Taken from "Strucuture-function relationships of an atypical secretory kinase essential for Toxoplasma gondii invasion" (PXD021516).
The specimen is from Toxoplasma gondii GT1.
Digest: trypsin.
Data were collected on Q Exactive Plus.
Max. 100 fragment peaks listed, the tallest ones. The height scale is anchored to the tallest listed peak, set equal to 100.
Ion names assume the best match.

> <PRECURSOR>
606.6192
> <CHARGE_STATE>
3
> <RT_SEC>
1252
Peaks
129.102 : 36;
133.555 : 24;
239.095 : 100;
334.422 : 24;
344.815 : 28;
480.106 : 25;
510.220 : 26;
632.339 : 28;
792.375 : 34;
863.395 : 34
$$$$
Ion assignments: 632.339 = y6, 792.375 = y7, 863.395 = y8
Plausible peptides:
  KQEQTNEPAC[Carbamidomethyl]GASIER 60%
Precursor neutral mass: 1816.836 Da